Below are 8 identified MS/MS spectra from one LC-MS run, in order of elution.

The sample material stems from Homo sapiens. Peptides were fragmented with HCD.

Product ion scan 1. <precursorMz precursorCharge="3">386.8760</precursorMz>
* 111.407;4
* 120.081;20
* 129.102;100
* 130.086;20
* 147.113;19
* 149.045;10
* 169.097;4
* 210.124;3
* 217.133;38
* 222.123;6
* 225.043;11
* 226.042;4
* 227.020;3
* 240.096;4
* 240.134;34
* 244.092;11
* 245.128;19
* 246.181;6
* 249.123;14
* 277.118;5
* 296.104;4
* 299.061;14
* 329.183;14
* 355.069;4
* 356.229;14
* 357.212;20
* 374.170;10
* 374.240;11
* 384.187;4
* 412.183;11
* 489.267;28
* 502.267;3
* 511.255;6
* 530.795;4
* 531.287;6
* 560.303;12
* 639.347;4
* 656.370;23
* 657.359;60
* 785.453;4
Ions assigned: [(120.081, "Imm-F"), (129.102, "y1-H2O"), (130.086, "y1-NH3"), (147.113, "y1"), (169.097, "internal-PA"), (217.133, "a2"), (244.092, "internal-N[+0.9840]Q"), (245.128, "b2"), (246.181, "y2"), (249.123, "internal-FE-CO"), (277.118, "internal-FE"), (329.183, "y6 2+"), (356.229, "y3-H2O"), (357.212, "y3-NH3"), (374.170, "b3"), (374.240, "y3"), (384.187, "b7-H2O 2+"), (412.183, "internal-PAN[+0.9840]Q"), (489.267, "y4"), (502.267, "b4"), (511.255, "internal-PAN[+0.9840]QV"), (531.287, "y9 2+"), (560.303, "y5"), (657.359, "y6"), (785.453, "y7")]
Sequence: PFEKPAN[+0.9840]QVK
Conf.: 99%
Chemical formula: C53H83N13O16
Monoisotopic mass: 1157.6081 Da
Taxon: Homo sapiens
Measured neutral mass: 1157.606 Da
Order not shown by the fragments: none

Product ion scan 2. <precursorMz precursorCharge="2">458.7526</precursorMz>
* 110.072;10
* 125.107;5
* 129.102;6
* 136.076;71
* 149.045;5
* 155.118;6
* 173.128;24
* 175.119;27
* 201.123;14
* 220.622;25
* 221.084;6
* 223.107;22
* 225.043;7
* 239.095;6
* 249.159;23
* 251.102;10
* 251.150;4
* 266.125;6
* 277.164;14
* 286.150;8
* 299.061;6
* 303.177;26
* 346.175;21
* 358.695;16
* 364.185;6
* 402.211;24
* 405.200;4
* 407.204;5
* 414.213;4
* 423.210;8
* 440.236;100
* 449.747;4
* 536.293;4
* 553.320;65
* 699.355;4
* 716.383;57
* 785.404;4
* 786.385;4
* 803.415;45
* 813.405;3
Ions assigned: [(110.072, "Imm-H"), (136.076, "Imm-Y"), (173.128, "a2"), (175.119, "y1"), (201.123, "b2"), (223.107, "internal-SY-CO"), (251.102, "internal-SY"), (251.150, "internal-IH"), (266.125, "internal-HQ"), (277.164, "y4 2+"), (286.150, "y2-NH3"), (303.177, "y2"), (346.175, "b3-H2O"), (358.695, "y5 2+"), (364.185, "b3"), (402.211, "y6 2+"), (414.213, "internal-YIH"), (423.210, "y3-NH3"), (440.236, "y3"), (449.747, "precursor-H2O 2+"), (536.293, "y4-NH3"), (553.320, "y4"), (699.355, "y5-NH3"), (716.383, "y5"), (785.404, "y6-H2O"), (786.385, "y6-NH3"), (803.415, "y6")]
Sequence: LSYIHQR
Conf.: 99%
Chemical formula: C41H65N13O11
Monoisotopic mass: 915.4926 Da
Taxon: Homo sapiens
Measured neutral mass: 915.491 Da
Order not shown by the fragments: none

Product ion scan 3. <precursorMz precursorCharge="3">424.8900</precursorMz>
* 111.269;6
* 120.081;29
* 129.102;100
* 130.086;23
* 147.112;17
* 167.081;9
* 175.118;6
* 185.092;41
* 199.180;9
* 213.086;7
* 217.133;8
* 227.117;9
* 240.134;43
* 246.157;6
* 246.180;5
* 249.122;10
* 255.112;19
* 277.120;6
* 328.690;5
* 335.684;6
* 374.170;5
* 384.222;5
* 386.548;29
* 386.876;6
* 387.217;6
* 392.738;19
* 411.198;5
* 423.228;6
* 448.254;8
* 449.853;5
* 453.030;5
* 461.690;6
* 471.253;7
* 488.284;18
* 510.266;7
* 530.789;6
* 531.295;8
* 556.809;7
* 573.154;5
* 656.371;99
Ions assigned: [(120.081, "Imm-F"), (129.102, "y1-H2O"), (130.086, "y1-NH3"), (147.112, "y1"), (185.092, "a2"), (213.086, "b2"), (246.180, "y2"), (249.122, "internal-FE-CO"), (277.120, "internal-FE"), (328.690, "y6 2+"), (374.170, "internal-PFE"), (384.222, "y7-NH3 2+"), (386.548, "y10 3+"), (392.738, "y7 2+"), (411.198, "internal-PANQ"), (448.254, "y8-H2O 2+"), (471.253, "y4-NH3"), (488.284, "y4"), (510.266, "internal-PANQV"), (530.789, "y9 2+"), (531.295, "y9 2+ 13C"), (656.371, "y6")]
Sequence: DPFEKPANQVK
Conf.: 99%
Chemical formula: C57H89N15O18
Monoisotopic mass: 1271.6510 Da
Taxon: Homo sapiens
Measured neutral mass: 1271.648 Da
Order not shown by the fragments: F3-E4, P6-A7, N8-Q9

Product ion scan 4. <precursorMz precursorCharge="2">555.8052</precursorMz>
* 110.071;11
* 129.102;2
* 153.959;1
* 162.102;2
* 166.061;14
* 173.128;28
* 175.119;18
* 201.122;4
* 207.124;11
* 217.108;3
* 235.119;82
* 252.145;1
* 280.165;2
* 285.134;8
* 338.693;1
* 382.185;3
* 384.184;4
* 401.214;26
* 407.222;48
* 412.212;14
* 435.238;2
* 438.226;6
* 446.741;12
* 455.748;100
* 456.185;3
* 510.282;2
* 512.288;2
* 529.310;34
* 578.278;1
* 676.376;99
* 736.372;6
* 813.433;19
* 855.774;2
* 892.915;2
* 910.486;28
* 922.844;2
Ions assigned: [(110.071, "Imm-H"), (173.128, "a2"), (175.119, "y1"), (201.122, "b2"), (207.124, "internal-PH-CO"), (235.119, "internal-PH"), (280.165, "b3-H2O"), (285.134, "internal-HF"), (338.693, "y5 2+"), (382.185, "internal-PHF"), (384.184, "y3-NH3"), (401.214, "y3"), (407.222, "y6 2+"), (435.238, "b4"), (446.741, "y7-H2O 2+"), (455.748, "y7 2+"), (510.282, "internal-PHFK"), (512.288, "y8 2+"), (529.310, "y4"), (676.376, "y5"), (736.372, "internal-PHFKPE"), (813.433, "y6"), (910.486, "y7")]
Sequence: SLPHFKPER
Conf.: 99%
Chemical formula: C51H79N15O13
Monoisotopic mass: 1109.5982 Da
Taxon: Homo sapiens
Measured neutral mass: 1109.596 Da
Order not shown by the fragments: P7-E8

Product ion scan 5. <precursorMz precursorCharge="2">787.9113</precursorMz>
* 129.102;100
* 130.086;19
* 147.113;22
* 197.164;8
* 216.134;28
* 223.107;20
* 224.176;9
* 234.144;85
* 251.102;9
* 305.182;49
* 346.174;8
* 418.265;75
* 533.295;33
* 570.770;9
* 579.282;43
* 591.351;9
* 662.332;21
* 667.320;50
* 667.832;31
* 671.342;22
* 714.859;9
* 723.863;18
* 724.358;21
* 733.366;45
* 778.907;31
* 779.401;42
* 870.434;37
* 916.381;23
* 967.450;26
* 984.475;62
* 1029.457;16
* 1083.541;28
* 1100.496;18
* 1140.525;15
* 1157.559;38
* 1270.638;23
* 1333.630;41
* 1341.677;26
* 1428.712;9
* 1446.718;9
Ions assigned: [(129.102, "y1-H2O"), (130.086, "y1-NH3"), (147.113, "y1"), (216.134, "y2-H2O"), (223.107, "internal-SY-CO"), (224.176, "b2-H2O"), (234.144, "y2"), (251.102, "internal-SY"), (305.182, "y3"), (418.265, "y4"), (533.295, "y5"), (570.770, "b10-NH3 2+"), (579.282, "b10 2+"), (591.351, "b5"), (662.332, "y6"), (667.320, "y12 2+"), (671.342, "b12 2+"), (714.859, "b13 2+"), (723.863, "y13 2+"), (724.358, "y13 2+ 13C"), (733.366, "y7"), (778.907, "precursor-H2O 2+"), (779.401, "precursor-NH3 2+"), (870.434, "y8"), (967.450, "y9-NH3"), (984.475, "y9"), (1083.541, "y10"), (1140.525, "b10-NH3"), (1157.559, "b10"), (1270.638, "b11"), (1333.630, "y12"), (1341.677, "b12"), (1428.712, "b13"), (1446.718, "y13")]
Sequence: KLSYVNHAEDLASK
Conf.: 99%
Chemical formula: C69H111N19O23
Monoisotopic mass: 1573.8100 Da
Taxon: Homo sapiens
Measured neutral mass: 1573.808 Da
Order not shown by the fragments: S3-Y4

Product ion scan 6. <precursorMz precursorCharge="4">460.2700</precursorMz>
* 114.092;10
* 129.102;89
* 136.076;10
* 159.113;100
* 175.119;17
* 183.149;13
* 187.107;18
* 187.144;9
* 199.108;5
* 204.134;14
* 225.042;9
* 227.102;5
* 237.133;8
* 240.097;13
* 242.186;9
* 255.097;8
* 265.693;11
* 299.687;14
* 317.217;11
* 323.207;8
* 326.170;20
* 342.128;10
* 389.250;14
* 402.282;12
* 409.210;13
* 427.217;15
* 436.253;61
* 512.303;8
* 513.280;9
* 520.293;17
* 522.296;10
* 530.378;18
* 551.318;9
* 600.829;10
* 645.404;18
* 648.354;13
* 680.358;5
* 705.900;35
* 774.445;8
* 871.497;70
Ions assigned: [(159.113, "a2"), (175.119, "y1"), (187.107, "b2"), (199.108, "internal-PE-CO"), (227.102, "internal-PE"), (242.186, "internal-IK"), (265.693, "y4 2+"), (323.207, "y5 2+"), (326.170, "internal-PLD"), (342.128, "internal-PED"), (402.282, "y3"), (427.217, "internal-PLDT"), (436.253, "y7 2+"), (530.378, "y4"), (600.829, "y10 2+"), (645.404, "y5"), (705.900, "y12 2+"), (774.445, "y6"), (871.497, "y7")]
Sequence: SVIKPLDTIPEDKKVR
Conf.: 90%
Chemical formula: C82H144N22O25
Monoisotopic mass: 1837.0673 Da
Taxon: Homo sapiens
Measured neutral mass: 1837.051 Da
Order not shown by the fragments: S1-V2, I3-K4, P5-L6, D7-I9, K14-V15

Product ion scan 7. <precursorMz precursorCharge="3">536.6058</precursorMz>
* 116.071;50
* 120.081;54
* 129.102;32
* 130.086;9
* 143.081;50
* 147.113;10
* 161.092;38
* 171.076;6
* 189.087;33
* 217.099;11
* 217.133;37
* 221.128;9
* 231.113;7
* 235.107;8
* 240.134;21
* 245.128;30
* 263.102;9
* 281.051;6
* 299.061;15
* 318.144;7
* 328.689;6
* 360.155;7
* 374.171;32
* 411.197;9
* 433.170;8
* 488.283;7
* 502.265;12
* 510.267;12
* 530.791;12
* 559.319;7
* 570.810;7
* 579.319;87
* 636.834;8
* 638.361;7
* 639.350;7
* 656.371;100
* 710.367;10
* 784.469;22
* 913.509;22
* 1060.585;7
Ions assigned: [(120.081, "Imm-F"), (129.102, "y1-H2O"), (130.086, "y1-NH3"), (147.113, "y1"), (161.092, "a2"), (171.076, "b2-H2O"), (189.087, "b2"), (217.133, "internal-PF-CO"), (235.107, "internal-FD-CO"), (245.128, "internal-PF"), (263.102, "internal-FD"), (318.144, "b3-H2O"), (328.689, "y6 2+"), (360.155, "internal-FDP"), (374.171, "internal-PFE"), (411.197, "internal-PANQ"), (433.170, "b4-H2O"), (488.283, "y4"), (502.265, "internal-PFEK"), (510.267, "internal-PANQV"), (530.791, "y9 2+"), (559.319, "y5"), (570.810, "y10-NH3 2+"), (579.319, "y10 2+"), (636.834, "y11 2+"), (639.350, "y6-NH3"), (656.371, "y6"), (710.367, "y12 2+"), (784.469, "y7"), (913.509, "y8"), (1060.585, "y9")]
Sequence: STFDPFEKPANQVK
Conf.: 99%
Chemical formula: C73H110N18O23
Monoisotopic mass: 1606.7991 Da
Taxon: Homo sapiens
Measured neutral mass: 1606.796 Da
Order not shown by the fragments: S1-T2, N11-V13

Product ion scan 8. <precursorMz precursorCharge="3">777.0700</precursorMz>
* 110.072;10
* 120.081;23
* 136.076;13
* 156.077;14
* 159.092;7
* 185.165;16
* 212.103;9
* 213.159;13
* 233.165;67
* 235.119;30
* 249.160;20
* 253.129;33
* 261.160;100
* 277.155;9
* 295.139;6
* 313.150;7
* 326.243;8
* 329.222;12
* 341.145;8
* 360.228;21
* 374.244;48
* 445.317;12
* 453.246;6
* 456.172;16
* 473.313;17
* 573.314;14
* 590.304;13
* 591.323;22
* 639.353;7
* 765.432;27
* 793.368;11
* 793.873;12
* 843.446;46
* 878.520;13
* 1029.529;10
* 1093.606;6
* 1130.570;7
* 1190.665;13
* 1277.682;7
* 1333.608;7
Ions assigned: [(110.072, "Imm-H"), (120.081, "Imm-F"), (156.077, "y1"), (159.092, "Imm-W"), (185.165, "internal-LV-CO"), (212.103, "internal-PN"), (213.159, "internal-LV"), (233.165, "a2"), (235.119, "y2-H2O"), (253.129, "y2"), (261.160, "b2"), (295.139, "internal-TPN-H2O"), (313.150, "internal-TPN"), (326.243, "internal-LVL"), (341.145, "internal-PNE"), (360.228, "internal-FLV"), (374.244, "b3"), (445.317, "a4"), (453.246, "y4"), (456.172, "internal-PNED"), (473.313, "b4"), (590.304, "y5"), (591.323, "internal-PGVHSL"), (793.368, "y14 2+"), (793.873, "y14 2+ 13C"), (843.446, "y8"), (1029.529, "y9"), (1130.570, "y10")]
Sequence: IFLVLGTPNEDTWPGVHSLPH
Conf.: 99%
Chemical formula: C109H161N27O30
Monoisotopic mass: 2328.1903 Da
Taxon: Homo sapiens
Measured neutral mass: 2328.188 Da
Order not shown by the fragments: I1-F2, L5-T7, P8-D11, P14-V16, S18-L19